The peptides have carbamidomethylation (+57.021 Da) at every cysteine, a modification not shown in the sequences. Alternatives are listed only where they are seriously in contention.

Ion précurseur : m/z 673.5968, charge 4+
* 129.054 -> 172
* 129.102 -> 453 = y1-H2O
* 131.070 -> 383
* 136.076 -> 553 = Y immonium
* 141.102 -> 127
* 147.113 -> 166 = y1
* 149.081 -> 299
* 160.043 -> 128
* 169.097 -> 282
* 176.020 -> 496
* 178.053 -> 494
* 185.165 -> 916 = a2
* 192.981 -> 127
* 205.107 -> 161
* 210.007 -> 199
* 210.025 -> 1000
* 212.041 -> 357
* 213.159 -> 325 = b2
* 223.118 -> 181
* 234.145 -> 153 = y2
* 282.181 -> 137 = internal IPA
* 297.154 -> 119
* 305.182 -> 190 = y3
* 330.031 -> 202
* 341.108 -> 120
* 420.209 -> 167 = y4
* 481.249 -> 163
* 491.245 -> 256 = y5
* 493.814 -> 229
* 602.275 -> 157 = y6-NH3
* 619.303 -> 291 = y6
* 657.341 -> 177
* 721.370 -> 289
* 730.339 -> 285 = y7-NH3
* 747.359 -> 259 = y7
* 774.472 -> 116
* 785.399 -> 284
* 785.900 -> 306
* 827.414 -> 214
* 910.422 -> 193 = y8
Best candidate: VIPALGKSPPHHSGFQQYQQADASK
How sure: 0.90
Theoretical neutral mass: 2690.3565 Da; Cleavages seen: 9 of 24; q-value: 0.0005; Protein: Nonsense-mediated mRNA decay factor SMG7 (Smg7, Q5RJH6); Position in protein: 725-749; Precursor neutral mass: 2690.358 Da

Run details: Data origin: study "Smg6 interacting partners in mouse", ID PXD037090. Organism: Mus musculus. Recorded for this sample: material: testis lysate; treatment: immunoprecipitation with anti-SMG7. The proteins were cleaved with trypsin. Run on LTQ Orbitrap Elite, fragmented with HCD.